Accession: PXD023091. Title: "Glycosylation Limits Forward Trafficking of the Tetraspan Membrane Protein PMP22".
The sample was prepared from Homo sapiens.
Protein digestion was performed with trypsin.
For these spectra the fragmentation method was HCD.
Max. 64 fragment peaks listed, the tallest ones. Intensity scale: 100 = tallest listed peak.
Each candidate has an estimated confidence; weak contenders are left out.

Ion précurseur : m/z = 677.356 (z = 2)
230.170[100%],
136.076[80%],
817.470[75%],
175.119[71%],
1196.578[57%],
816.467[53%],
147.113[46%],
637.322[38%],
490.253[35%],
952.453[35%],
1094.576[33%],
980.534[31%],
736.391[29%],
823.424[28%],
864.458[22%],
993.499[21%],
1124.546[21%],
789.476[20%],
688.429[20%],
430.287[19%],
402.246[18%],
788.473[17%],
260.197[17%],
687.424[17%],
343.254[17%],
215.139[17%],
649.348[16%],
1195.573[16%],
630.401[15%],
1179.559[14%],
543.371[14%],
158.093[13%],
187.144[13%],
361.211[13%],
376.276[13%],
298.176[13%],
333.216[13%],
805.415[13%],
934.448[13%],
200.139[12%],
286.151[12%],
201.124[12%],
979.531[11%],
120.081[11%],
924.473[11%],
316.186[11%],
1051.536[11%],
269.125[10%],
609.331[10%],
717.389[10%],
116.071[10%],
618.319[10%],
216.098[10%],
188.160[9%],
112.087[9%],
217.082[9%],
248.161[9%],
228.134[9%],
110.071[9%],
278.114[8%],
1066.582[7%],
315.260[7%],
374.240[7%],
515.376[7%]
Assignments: 175.119 -> y1 +R, 402.246 -> y3 +VQ, 618.319 -> y5 +SE, 717.389 -> y6 +V, 864.458 -> y7 +F, 993.499 -> y8 +E, 361.211 -> b1 +(tmt)-M, 490.253 -> b2 +E, 637.322 -> b3 +F, 736.391 -> b4 +V, 823.424 -> b5 +S, 1051.536 -> b7 +EV, 158.093 -> y1-NH3, 286.151 -> y2-NH3, 805.415 -> b5-H2O, 934.448 -> b6-H2O, 333.216 -> a1, 609.331 -> a3, 112.087 -> Imm-R-NH3, 120.081 -> Imm-F, 230.170 -> intact tag
Sequence: (tmt)-MEFVSEVQR 99%
Modified residues: a TMT 6/10/11-plex tag on the N-terminus
Chemical formula: C56[13C]4H97N14[15N]O18S
Cleavages seen: 8 of 8
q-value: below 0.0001
Protein match: Small ribosomal subunit protein mS26 (MRPS26, Q9BYN8)
Precursor neutral mass: 1352.697 Da